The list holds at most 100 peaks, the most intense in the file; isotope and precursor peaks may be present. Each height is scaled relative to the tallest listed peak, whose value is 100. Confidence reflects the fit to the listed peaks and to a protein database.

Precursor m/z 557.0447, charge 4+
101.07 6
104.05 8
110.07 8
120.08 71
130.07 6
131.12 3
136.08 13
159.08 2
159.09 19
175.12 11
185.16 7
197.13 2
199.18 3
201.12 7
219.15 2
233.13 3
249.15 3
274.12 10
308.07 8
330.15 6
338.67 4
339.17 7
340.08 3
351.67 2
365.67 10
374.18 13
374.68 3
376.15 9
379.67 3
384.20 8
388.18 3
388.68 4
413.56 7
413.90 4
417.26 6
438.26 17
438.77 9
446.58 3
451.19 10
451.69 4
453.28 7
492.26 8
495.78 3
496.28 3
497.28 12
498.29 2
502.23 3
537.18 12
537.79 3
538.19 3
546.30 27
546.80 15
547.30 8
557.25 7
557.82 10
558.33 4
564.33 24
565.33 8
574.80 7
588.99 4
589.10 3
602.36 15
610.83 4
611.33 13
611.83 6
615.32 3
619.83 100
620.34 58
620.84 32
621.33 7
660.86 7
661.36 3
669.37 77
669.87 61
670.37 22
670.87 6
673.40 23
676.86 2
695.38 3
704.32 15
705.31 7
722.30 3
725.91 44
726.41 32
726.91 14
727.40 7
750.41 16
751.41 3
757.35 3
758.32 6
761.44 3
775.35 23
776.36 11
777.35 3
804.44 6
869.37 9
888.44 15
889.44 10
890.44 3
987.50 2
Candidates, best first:
- GTHFNFAIVFTDVKRPGYR, probability 99%
Monoisotopic mass: 2224.1542 Da; Share of listed intensity explained: 65%; Organism: Homo sapiens; Measured neutral mass: 2224.150 Da
Annotation:
mz,ion
110.07,imm(H)
120.08,imm(F)
136.08,imm(Y)
175.12,y1
379.67,b7-NH3^2+
388.18,b7^2+
413.56,y10^3+
413.90,y10^3+ isotope
438.26,y7^2+
438.77,y7^2+ isotope
446.58,y11^3+
492.26,y4
495.78,y8^2+
496.28,y8^2+ isotope
537.79,y9-NH3^2+
546.30,y9^2+
546.80,y9^2+ isotope
547.30,y9^2+ 2nd isotope
610.83,y10-H2O^2+
611.33,y10-NH3^2+
611.83,y10-NH3^2+ isotope
619.83,y10^2+
620.34,y10^2+ isotope
620.84,y10^2+ 2nd isotope
660.86,y11-NH3^2+
661.36,y11-NH3^2+ isotope
669.37,y11^2+
669.87,y11^2+ isotope
670.37,y11^2+ 2nd isotope
670.87,y11^2+ 3rd isotope
704.32,b6
725.91,y12^2+
726.41,y12^2+ isotope
726.91,y12^2+ 2nd isotope
757.35,b7-H2O
758.32,b7-NH3
775.35,b7
776.36,b7 isotope
888.44,b8
987.50,b9

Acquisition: The material is from Homo sapiens. The sample: strain: Jurkat; extract: K-GG peptide immunoprecipitation; method: SILAC triple labelling (light/medium/heavy), basic reversed-phase fractionation; fraction: basic reversed-phase fraction 2. For digestion, trypsin was used. Fragmentation by HCD.